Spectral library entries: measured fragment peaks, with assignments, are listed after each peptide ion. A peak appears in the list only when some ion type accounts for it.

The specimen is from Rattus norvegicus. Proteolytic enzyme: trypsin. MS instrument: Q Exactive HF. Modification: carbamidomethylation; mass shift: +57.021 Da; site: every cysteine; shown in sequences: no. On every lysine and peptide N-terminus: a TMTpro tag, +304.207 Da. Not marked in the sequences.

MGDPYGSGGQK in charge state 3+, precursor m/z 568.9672
115.050;4 (internal GG)
117.066;2 (internal GS-CO)
136.076;28 (Y immonium)
145.061;4 (internal GS)
184.072;3 (internal GSG-H2O)
186.087;4 (internal GQ)
202.082;2 (internal GSG)
233.129;7 (internal PY-CO)
243.109;2 (internal GGQ)
261.123;2 (internal PY)
305.215;11 (intact tag)
318.145;2 (internal PYG)
451.320;52 (y1)
493.277;7 (b2)
562.352;15 (y2-NH3)
579.380;8 (y2)
608.304;100 (b3)
619.374;7 (y3-NH3)
636.401;12 (y3)
676.395;3 (y4-NH3)
693.422;11 (y4)
705.357;34 (b4)
780.454;5 (y5)
819.466;4 (y6-H2O)
837.477;10 (y6)
840.425;7 (a5)
868.420;10 (b5)
925.441;8 (b6)
Assignment confidence: secure, 99%

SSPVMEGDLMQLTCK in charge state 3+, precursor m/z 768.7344
169.134;2 (internal PV-CO)
197.129;2 (internal PV)
214.155;3 (internal QL-CO)
233.096;2 (internal ME-CO)
242.150;2 (internal QL)
260.106;9 (internal MQ)
261.090;11 (internal ME)
284.088;7 (internal EGD-H2O)
286.140;2 (internal GDL)
302.099;11 (internal EGD)
305.215;5 (intact tag)
318.112;2 (internal MEG)
373.191;3 (internal LMQ)
392.247;5 (b1)
433.139;19 (internal MEGD)
451.320;29 (y1)
461.268;3 (b2-H2O)
479.279;16 (b2)
548.336;3 (a3)
558.321;3 (b3-H2O)
576.332;4 (b3)
611.351;48 (y2)
629.260;5 (internal PVMEGD)
647.405;9 (a4)
675.400;100 (b4)
694.387;2 (y3-H2O)
712.398;69 (y3)
778.446;3 (a5)
806.439;60 (b5)
825.482;30 (y4)
907.488;3 (a6)
935.481;27 (b6)
935.532;3 (y5-H2O)
936.514;9 (y5-NH3)
953.541;13 (y5)
992.505;11 (b7)
1084.582;7 (y6)
1089.522;4 (b8-H2O)
1107.532;90 (b8)
1192.623;4 (a9)
1202.606;2 (b9-H2O)
1220.617;25 (b9)
1333.647;2 (b10-H2O)
1351.657;10 (b10)
1479.717;3 (b11)
1592.799;3 (b12)
Assignment confidence: secure, 99%